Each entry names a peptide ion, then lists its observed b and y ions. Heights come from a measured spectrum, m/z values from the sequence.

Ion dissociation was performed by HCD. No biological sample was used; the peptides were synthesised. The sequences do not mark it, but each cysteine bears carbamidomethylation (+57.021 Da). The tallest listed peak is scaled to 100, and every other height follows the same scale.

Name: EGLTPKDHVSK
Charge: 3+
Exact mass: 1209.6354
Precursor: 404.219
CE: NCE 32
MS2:
147.113 22 [y1],
187.071 4 [b2],
234.145 46 [y2],
235.640 6 [y4^2],
293.153 2 [y5^2],
333.213 16 [y3],
357.201 10 [y6^2],
405.727 100 [y7^2],
456.251 20 [y8^2],
470.272 13 [y4],
541.304 2 [y10^2],
585.299 30 [y5],
713.394 27 [y6],
810.447 10 [y7]
END

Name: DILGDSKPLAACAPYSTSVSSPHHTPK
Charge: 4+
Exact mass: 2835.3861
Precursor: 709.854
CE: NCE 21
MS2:
229.118 46 [b2],
342.202 13 [b3],
399.224 3 [b4],
505.779 1 [b10^2],
508.920 16 [y14^3],
514.251 3 [b5],
532.599 3 [y15^3],
541.298 3 [b11^2],
585.942 4 [y16^3],
609.621 3 [y17^3],
621.313 3 [b12^2],
632.818 3 [y12^2],
656.832 3 [b13^2],
703.346 3 [y20^3],
705.358 1 [b14^2],
714.349 3 [y13^2],
762.876 59 [y14^2],
775.055 9 [y22^3],
798.394 14 [y15^2],
813.397 10 [y23^3],
832.404 80 [y24^3],
865.083 1 [b25^3],
870.099 100 [y25^3],
878.410 14 [y16^2],
890.448 3 [y8],
913.928 6 [y17^2],
949.447 3 [y18^2],
1010.552 3 [b10],
1054.515 6 [y20^2],
1081.589 3 [b11],
1312.657 3 [b13]
END

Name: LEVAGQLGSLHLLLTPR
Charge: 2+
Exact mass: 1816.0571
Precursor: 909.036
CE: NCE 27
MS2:
175.119 5 [y1],
243.134 42 [b2],
272.172 36 [y2],
342.202 28 [b3],
373.219 54 [y3],
413.239 15 [b4],
470.261 5 [b5],
486.303 26 [y4],
553.304 4 [b11^2],
553.838 1 [y10^2],
598.320 21 [b6],
599.388 32 [y5],
610.380 5 [y11^2],
666.388 7 [b13^2],
674.409 7 [y12^2],
702.920 31 [y13^2],
711.404 18 [b7],
712.472 20 [y6],
738.438 50 [y14^2],
768.425 3 [b8],
787.972 43 [y15^2],
849.531 37 [y7],
852.494 5 [y16^2],
855.457 4 [b9],
962.615 13 [y8],
968.541 3 [b10],
1049.647 18 [y9],
1105.600 15 [b11],
1106.668 100 [y10],
1218.684 17 [b12],
1219.752 55 [y11],
1331.768 15 [b13],
1347.811 10 [y12],
1404.832 31 [y13],
1444.852 19 [b14],
1475.869 15 [y14],
1545.900 10 [b15],
1574.938 4 [y15]
END

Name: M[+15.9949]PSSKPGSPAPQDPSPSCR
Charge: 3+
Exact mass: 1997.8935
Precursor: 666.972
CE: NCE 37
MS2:
175.119 3 [y1],
245.095 6 [b2],
260.121 2 [y4^2],
332.127 2 [b3],
352.163 3 [y6^2],
478.729 1 [b10^2],
519.234 13 [y4],
522.232 5 [y9^2],
547.254 1 [b5],
606.266 7 [y5],
703.319 100 [y6],
788.361 1 [b8],
818.346 10 [y7],
946.405 5 [y8],
956.451 2 [b10],
1043.458 16 [y9],
1114.495 2 [y10],
1211.547 1 [y11],
1452.654 1 [y14]
END

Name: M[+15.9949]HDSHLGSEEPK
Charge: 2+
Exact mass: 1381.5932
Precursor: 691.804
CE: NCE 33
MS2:
147.113 7 [y1],
244.166 100 [y2],
285.102 22 [b2],
373.208 6 [y3],
400.129 9 [b3],
618.286 17 [y11^2],
624.219 8 [b5],
646.304 29 [y6],
737.304 6 [b6],
759.388 11 [y7],
896.447 13 [y8],
983.479 26 [y9],
1010.400 8 [b9],
1098.506 34 [y10],
1139.442 23 [b10]
END

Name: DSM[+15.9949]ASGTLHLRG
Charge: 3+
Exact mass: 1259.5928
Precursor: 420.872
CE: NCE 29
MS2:
203.066 15 [b2],
232.140 8 [y2],
241.645 16 [y4^2],
298.187 9 [y5^2],
345.224 26 [y3],
348.711 10 [y6^2],
350.102 10 [b3],
377.222 25 [y7^2],
420.738 100 [y8^2],
456.257 77 [y9^2],
482.283 44 [y4],
529.774 16 [y10^2],
573.290 3 [y11^2],
595.367 14 [y5],
696.415 7 [y6],
753.437 15 [y7],
840.469 16 [y8],
911.506 4 [y9]
END

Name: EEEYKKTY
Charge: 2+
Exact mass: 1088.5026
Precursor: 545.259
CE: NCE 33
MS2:
182.081 100 [y1],
259.092 61 [b2],
283.129 70 [y2],
351.695 25 [y5^2],
388.135 27 [b3],
404.198 6 [b6^2],
411.224 78 [y3],
416.216 19 [y6^2],
454.722 58 [b7^2],
480.737 32 [y7^2],
539.319 73 [y4],
551.198 4 [b4],
702.382 70 [y5],
807.388 22 [b6],
831.425 64 [y6],
908.436 48 [b7],
960.467 10 [y7]
END

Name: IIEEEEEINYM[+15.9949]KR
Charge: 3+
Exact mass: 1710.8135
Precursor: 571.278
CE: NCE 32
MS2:
175.119 18 [y1],
227.175 34 [b2],
303.214 7 [y2],
364.181 4 [y5^2],
420.723 7 [y6^2],
450.249 10 [y3],
485.245 8 [y7^2],
549.766 13 [y8^2],
613.313 18 [y4],
614.287 30 [y9^2],
678.809 33 [y10^2],
727.356 56 [y5],
743.330 100 [y11^2],
769.358 1 [b12^2],
799.872 36 [y12^2],
840.440 34 [y6],
872.388 2 [b7],
969.482 24 [y7],
1098.525 17 [y8],
1099.515 8 [b9],
1227.567 11 [y9],
1356.610 4 [y10]
END

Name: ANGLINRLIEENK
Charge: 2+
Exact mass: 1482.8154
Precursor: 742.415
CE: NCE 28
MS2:
147.113 62 [y1],
186.087 11 [b2],
243.109 38 [b3],
261.156 87 [y2],
356.193 14 [b4],
390.198 22 [y3],
519.241 53 [y4],
632.325 12 [y5],
649.875 14 [y11^2],
739.421 13 [b7],
852.505 17 [b8],
965.589 85 [b9],
1015.553 15 [y8],
1094.632 67 [b10],
1128.637 17 [y9],
1223.674 100 [b11],
1298.743 13 [y11],
1337.717 14 [b12]
END

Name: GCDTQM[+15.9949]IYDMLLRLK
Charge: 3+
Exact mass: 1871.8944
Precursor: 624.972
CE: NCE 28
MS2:
147.113 12 [y1],
218.059 26 [b2],
260.197 5 [y2],
333.086 5 [b3],
416.298 7 [y3],
529.382 8 [y4],
642.466 3 [y5],
656.362 6 [y10^2],
709.228 3 [b6],
720.391 7 [y11^2],
770.915 24 [y12^2],
773.507 6 [y6],
828.428 100 [y13^2],
888.534 10 [y7],
1051.597 8 [y8],
1164.681 3 [y9]
END

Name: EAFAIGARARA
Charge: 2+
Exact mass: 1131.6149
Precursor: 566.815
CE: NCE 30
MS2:
201.087 43 [b2],
246.156 5 [y2],
301.180 5 [y6^2],
317.193 6 [y3],
348.155 42 [b3],
357.722 13 [y7^2],
393.241 10 [y8^2],
419.193 45 [b4],
444.240 6 [b9^2],
466.775 49 [y9^2],
502.293 100 [y10^2],
522.291 83 [b10^2],
532.277 12 [b5],
601.353 19 [y6],
714.437 10 [y7],
785.474 8 [y8],
887.473 8 [b9]
END